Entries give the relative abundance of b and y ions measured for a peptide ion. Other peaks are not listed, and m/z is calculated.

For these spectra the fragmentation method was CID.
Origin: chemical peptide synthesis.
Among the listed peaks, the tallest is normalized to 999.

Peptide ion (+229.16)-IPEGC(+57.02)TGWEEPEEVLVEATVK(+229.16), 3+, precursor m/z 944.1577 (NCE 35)
343.25   206 <b1>
376.28   999 <y1>
475.34   411 <y2>
569.35   147 <b3>
576.39   382 <y3>
626.37   29 <b4>
647.43   176 <y4>
776.47   294 <y5>
786.40   59 <b5>
875.54   147 <y6>
887.45   59 <b6>
988.62   88 <y7>
1130.55   88 <b8>
1131.56   59 <y18²⁺>
1244.61   59 <y20²⁺>
1259.59   118 <b9>
1388.64   323 <b10>
1442.83   29 <y11>
1842.84   59 <b14>

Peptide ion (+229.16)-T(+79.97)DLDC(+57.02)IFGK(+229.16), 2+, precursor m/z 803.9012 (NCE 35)
376.28   270 <y1>
411.18   140 <b1>
433.30   290 <y2>
484.76   40 <y6²⁺>
526.21   380 <b2>
541.30   180 <y7²⁺>
580.37   450 <y3>
598.81   150 <y8²⁺>
639.30   180 <b3>
693.45   170 <y4>
853.48   999 <y5>
914.35   80 <b5>
968.51   270 <y6>
1027.44   150 <b6>
1081.59   579 <y7>
1174.51   110 <b7>
1196.62   430 <y8>
1231.53   70 <b8>

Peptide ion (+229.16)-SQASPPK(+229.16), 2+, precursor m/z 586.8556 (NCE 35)
317.20   140 <b1>
329.21   20 <y4²⁺>
376.28   450 <y1>
428.76   20 <y6²⁺>
445.26   280 <b2>
473.33   220 <y2>
516.30   519 <b3>
570.38   999 <y3>
603.33   709 <b4>
657.41   470 <y4>
700.38   30 <b5>
728.45   250 <y5>
797.44   10 <b6>
856.51   130 <y6>

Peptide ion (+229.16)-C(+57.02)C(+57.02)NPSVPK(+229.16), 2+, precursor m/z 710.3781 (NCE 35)
376.28   100 <y1>
390.20   40 <b1>
435.77   10 <y6²⁺>
473.33   999 <y2>
550.23   90 <b2>
572.40   60 <y3>
659.43   40 <y4>
664.27   280 <b3>
756.48   210 <y5>
761.33   20 <b4>
848.36   150 <b5>
870.52   40 <y6>
947.43   509 <b6>
1030.56   50 <y7>
1044.48   10 <b7>

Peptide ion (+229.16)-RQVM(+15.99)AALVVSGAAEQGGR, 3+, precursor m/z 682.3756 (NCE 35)
289.16   24 <y3>
416.70   71 <y9²⁺>
417.22   143 <y4>
451.76   119 <b6²⁺>
508.30   690 <b7²⁺>
515.77   24 <y11²⁺>
546.26   119 <y5>
557.83   999 <b8²⁺>
607.83   690 <y13²⁺>
617.30   190 <y6>
643.35   48 <y14²⁺>
650.88   690 <b10²⁺>
688.34   48 <y7>
714.91   95 <b12²⁺>
716.86   48 <y15²⁺>
745.36   452 <y8>
750.43   166 <b13²⁺>
814.95   71 <b14²⁺>
832.39   642 <y9>
878.98   95 <b15²⁺>
902.51   48 <b6>
931.46   357 <y10>
936.00   24 <b17²⁺>
1015.59   71 <b7>
1030.53   95 <y11>
1114.66   48 <b8>
1143.61   24 <y12>
1214.65   24 <y13>

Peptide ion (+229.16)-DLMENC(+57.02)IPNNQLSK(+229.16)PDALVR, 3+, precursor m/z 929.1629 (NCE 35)
345.20   70 <b1>
458.28   340 <b2>
514.33   10 <y7²⁺>
557.84   30 <y8²⁺>
589.32   80 <b3>
614.38   20 <y9²⁺>
670.39   150 <y6>
678.41   20 <y10²⁺>
718.36   120 <b4>
735.44   40 <y11²⁺>
792.46   20 <y12²⁺>
832.41   130 <b5>
840.98   210 <y13²⁺>
897.53   999 <y14²⁺>
977.54   50 <y15²⁺>
992.44   190 <b6>
1027.65   40 <y7>
1034.56   80 <y16²⁺>
1058.55   130 <b14²⁺>
1099.08   30 <y17²⁺>
1105.52   250 <b7>
1107.08   60 <b15²⁺>
1114.68   90 <y8>
1164.59   440 <b16²⁺>
1200.11   10 <b17²⁺>
1202.57   10 <b8>
1221.15   30 <y19²⁺>
1227.76   50 <y9>
1256.65   40 <b18²⁺>
1306.18   50 <b19²⁺>
1316.62   100 <b9>
1355.82   20 <y10>
1680.96   70 <y13>

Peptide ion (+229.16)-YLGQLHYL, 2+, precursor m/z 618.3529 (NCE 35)
273.16   10 <y4²⁺>
295.17   30 <y2>
393.23   10 <b1>
432.22   80 <y3>
471.27   999 <b6²⁺>
506.32   40 <b2>
545.31   20 <y4>
552.81   809 <b7²⁺>
563.34   90 <b3>
691.40   80 <b4>
730.39   10 <y6>
804.48   300 <b5>
941.54   70 <b6>

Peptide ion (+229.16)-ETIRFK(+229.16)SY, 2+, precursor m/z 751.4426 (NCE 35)
359.21   130 <b1>
460.26   90 <b2>
465.27   40 <y5²⁺>
521.82   110 <y6²⁺>
572.34   609 <y7²⁺>
573.34   370 <b3>
617.39   360 <b6²⁺>
626.37   200 <y3>
660.91   480 <b7²⁺>
729.45   999 <b4>
773.44   270 <y4>
876.51   50 <b5>
929.54   70 <y5>
1042.62   60 <y6>
1143.67   170 <y7>

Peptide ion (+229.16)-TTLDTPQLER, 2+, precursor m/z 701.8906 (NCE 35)
331.22   30 <b1>
417.25   10 <y3>
432.27   40 <b2>
545.35   50 <b3>
642.36   100 <y5>
660.38   999 <b4>
743.40   969 <y6>
761.42   140 <b5>
858.43   80 <y7>
971.52   50 <y8>
986.54   80 <b7>
1072.56   110 <y9>
1099.62   30 <b8>
1228.66   120 <b9>

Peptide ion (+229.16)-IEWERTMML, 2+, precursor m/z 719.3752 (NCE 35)
263.14   60 <y2>
343.25   220 <b1>
394.18   10 <y3>
472.30   759 <b2>
522.79   150 <b6²⁺>
588.31   460 <b7²⁺>
651.33   420 <y5>
653.83   999 <b8²⁺>
658.38   170 <b3>
780.37   110 <y6>
787.42   480 <b4>
943.52   30 <b5>
966.45   599 <y7>
1044.57   10 <b6>
1095.50   519 <y8>
1175.61   70 <b7>
1306.65   20 <b8>

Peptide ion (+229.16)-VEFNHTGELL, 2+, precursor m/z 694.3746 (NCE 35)
428.73   60 <b5²⁺>
458.28   30 <b2>
465.74   20 <y8²⁺>
479.25   150 <b6²⁺>
507.76   60 <b7²⁺>
532.30   20 <y5>
572.29   999 <b8²⁺>
605.35   30 <b3>
628.83   719 <b9²⁺>
669.36   20 <y6>
719.39   80 <b4>
856.45   150 <b5>
930.47   10 <y8>
957.50   20 <b6>

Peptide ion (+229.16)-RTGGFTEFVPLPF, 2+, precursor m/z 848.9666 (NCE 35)
263.14   270 <y2>
376.22   10 <y3>
386.27   10 <b1>
425.24   10 <b6²⁺>
473.28   90 <y4>
489.76   110 <b7²⁺>
563.30   320 <b8²⁺>
572.34   30 <y5>
612.83   609 <b9²⁺>
661.36   509 <b10²⁺>
717.90   849 <b11²⁺>
719.41   70 <y6>
748.43   20 <b5>
766.43   60 <b12²⁺>
978.52   150 <b7>
1125.59   180 <b8>
1224.66   999 <b9>
1434.79   440 <b11>

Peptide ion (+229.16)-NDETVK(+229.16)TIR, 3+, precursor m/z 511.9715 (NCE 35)
175.12   180 <y1>
288.20   30 <y2>
344.21   50 <b1>
373.76   60 <y4²⁺>
389.25   50 <y3>
423.29   30 <y5²⁺>
459.24   649 <b2>
473.82   490 <y6²⁺>
538.34   909 <y7²⁺>
573.33   350 <b6²⁺>
588.28   210 <b3>
595.85   90 <y8²⁺>
623.86   490 <b7²⁺>
680.40   669 <b8²⁺>
689.33   999 <b4>
746.51   20 <y4>
788.40   40 <b5>
845.58   10 <y5>